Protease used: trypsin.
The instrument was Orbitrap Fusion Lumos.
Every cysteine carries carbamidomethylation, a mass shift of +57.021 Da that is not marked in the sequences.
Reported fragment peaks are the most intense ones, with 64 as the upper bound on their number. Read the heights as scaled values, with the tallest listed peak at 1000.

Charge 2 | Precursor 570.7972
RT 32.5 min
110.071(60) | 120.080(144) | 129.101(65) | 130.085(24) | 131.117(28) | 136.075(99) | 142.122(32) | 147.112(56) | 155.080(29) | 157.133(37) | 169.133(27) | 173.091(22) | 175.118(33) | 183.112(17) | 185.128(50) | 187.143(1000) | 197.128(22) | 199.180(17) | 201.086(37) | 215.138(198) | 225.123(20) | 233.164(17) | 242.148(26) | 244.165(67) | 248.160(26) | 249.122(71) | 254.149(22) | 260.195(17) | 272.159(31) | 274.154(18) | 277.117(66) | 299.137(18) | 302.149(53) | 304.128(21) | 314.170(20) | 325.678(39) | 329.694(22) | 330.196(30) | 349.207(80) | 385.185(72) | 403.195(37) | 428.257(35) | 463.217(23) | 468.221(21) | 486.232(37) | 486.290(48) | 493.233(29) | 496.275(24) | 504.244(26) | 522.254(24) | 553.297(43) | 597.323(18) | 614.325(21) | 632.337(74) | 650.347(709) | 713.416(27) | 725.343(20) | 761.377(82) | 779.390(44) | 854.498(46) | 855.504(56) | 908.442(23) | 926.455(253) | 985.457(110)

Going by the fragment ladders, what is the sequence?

Converting the precursor at m/z 570.7972 (2+) to neutral mass gives 1139.580 Da.

From the C-terminus, the y series, with water plus one proton (19.018) as its origin:
y1 147.112: +128.094 = K
y2 248.160: +101.048 = T
y3 349.207: +101.047 = T
y4 496.275: +147.068 = F
y5 553.297: +57.022 = G
y6 650.347: +97.050 = P
y7 779.390: +129.043 = E
y8 926.455: +147.065 = F
Step from the final y ion to the whole peptide (MH+): 214.13 = a gap that fits L/I + T (order open)

Reading, N- to C-terminus: [214.13]FEPGFTTK (unresolved stretches are given as masses).

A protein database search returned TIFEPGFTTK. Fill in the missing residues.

214.13: TI, 214.132 by calculation
The whole peptide comes to 1139.586 Da, against 1139.580 measured.

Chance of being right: 99%
Peak identities:
147.112,y1
248.160,y2
349.207,y3
496.275,y4
553.297,y5
650.347,y6
325.678,y6 2+
779.390,y7
926.455,y8
215.138,b2
129.101,y1-H2O
130.085,y1-NH3
632.337,y6-H2O
761.377,y7-H2O
908.442,y8-H2O
197.128,b2-H2O
187.143,a2
155.080,internal PG
249.122,internal FT
277.117,internal FE
302.149,internal PGF
403.195,internal PGFT
504.244,internal PGFTT
120.080,imm. F